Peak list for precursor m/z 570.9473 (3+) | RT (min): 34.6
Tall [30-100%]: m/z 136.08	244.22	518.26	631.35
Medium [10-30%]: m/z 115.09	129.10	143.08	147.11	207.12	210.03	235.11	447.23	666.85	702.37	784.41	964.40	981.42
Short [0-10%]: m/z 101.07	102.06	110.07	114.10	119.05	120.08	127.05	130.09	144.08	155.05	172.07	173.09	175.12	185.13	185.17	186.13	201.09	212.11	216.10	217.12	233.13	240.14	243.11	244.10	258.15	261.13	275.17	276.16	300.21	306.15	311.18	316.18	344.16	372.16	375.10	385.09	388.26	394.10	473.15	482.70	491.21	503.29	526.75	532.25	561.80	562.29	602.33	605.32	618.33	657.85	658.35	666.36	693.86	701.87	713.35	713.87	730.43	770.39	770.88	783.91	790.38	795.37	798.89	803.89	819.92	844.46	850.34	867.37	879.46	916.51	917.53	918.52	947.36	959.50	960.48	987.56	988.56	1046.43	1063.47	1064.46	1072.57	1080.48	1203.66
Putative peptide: NGNSEHLDNVIAGNEK
Probability: 99%
PTMs: none; Chemical formula: C69H111N23O28; Monoisotopic mass: 1709.7969 Da; Mass error: +13.5 ppm; Intensity explained: 38%; Measured neutral mass: 1709.820 Da
Marked peaks:
  102.06 imm E
  110.07 imm H
  129.10 y1-H2O
  130.09 y1-NH3
  144.08 a2
  147.11 y1
  155.05 b2-NH3
  172.07 b2
  243.11 internal AGN
  258.15 y2-H2O
  276.16 y2
  316.18 y6++
  372.16 internal AGNE
  447.23 y4
  482.70 b9-NH3++
  491.21 b9++
  518.26 y5
  605.32 y11++
  631.35 y6
  713.35 y13++
  790.38 y15-NH3++
  798.89 y15++
  844.46 y8
  850.34 b8-NH3
  867.37 b8
  959.50 y9
  964.40 b9-NH3
  981.42 b9
  1063.47 b10-NH3
  1072.57 y10
  1080.48 b10
Likely also present: AAYAENTAGDKIDIQK, charge 3, m/z 569.96; its peaks: b2 143.08, y2 275.17, b3 306.15, y3 388.26, y4 503.29, y9 987.56

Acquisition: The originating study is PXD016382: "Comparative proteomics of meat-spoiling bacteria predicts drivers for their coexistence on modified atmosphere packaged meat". Experimental condition: material: bacterial cells; medium: meat simulation medium; time: exponential growth phase. The proteins underwent trypsin digestion. Setup: Q Exactive HF-X, HCD.